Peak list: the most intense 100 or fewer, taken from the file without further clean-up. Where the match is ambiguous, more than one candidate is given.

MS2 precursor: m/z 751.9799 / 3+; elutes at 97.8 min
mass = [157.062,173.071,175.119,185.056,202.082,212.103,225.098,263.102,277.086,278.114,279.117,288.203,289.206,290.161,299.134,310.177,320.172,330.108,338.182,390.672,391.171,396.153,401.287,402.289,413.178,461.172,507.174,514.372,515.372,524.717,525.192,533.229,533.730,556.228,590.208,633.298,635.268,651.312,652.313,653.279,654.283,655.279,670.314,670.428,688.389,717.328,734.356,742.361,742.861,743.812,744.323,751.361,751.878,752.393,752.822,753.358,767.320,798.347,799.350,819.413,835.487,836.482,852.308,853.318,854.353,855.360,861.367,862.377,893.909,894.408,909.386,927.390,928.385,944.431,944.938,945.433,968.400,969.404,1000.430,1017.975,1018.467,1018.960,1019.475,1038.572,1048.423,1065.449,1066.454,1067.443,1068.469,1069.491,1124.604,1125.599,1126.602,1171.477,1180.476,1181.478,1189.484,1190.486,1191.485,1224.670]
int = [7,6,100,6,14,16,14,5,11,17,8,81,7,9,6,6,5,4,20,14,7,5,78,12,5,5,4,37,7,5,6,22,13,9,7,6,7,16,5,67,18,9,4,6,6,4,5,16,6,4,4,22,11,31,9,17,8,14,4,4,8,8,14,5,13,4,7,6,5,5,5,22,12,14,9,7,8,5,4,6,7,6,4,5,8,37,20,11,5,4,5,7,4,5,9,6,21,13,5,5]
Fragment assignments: [(225.098, "b2"), (299.134, "int(PNS)"), (310.177, "y2"), (320.172, "b3-18"), (338.182, "b3"), (390.672, "b7-18^2"), (391.171, "b7-18^2 isotope"), (413.178, "int(PNSN)"), (461.172, "int(PSEM(+15.99))"), (507.174, "int(PPC(+45.99)Y)"), (524.717, "y9-17^2"), (533.229, "y9^2"), (533.730, "y9^2 isotope"), (556.228, "y4"), (633.298, "b6-18"), (651.312, "b6"), (652.313, "b6 isotope"), (653.279, "y5"), (654.283, "y5 isotope"), (767.320, "y6"), (798.347, "b7"), (799.350, "b7 isotope"), (854.353, "y7"), (855.360, "y7 isotope"), (909.386, "b8-18"), (927.390, "b8"), (928.385, "b8 isotope"), (968.400, "y8"), (969.404, "y8 isotope"), (1048.423, "y9-17"), (1065.449, "y9"), (1066.454, "y9 isotope"), (1171.477, "b10-18"), (1180.476, "y10"), (1181.478, "y10 isotope"), (1189.484, "b10"), (1190.486, "b10 isotope"), (1191.485, "b10 2nd isotope")]
Peptide call: HSIPSEM(+15.99)EFDPNSNPPC(+45.99)YK (prob. 99%)
Calculated monoisotopic mass: 2252.9177 Da
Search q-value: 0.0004
Source protein: DNA-directed RNA polymerase II subunit RPB7 (POLR2G, P62487)
Protein positions: 111-129
Protein's organism: Homo sapiens
Observed mass: 2252.918 Da
Order not shown by the fragments: H1-S2, P4-E6, P16-C17, Y18-K19

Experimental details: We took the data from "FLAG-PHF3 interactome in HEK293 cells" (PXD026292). Organism(s): Homo sapiens. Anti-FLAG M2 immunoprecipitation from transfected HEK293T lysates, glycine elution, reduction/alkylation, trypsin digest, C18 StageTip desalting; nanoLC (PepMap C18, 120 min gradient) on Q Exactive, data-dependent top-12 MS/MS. Sample conditions: strain: HEK293T; material: cells (anti-FLAG immunoprecipitate); time: 48 h after transfection. Enzyme used for proteolysis: trypsin. The fragmentation method was HCD, and the measurements were made on Q Exactive.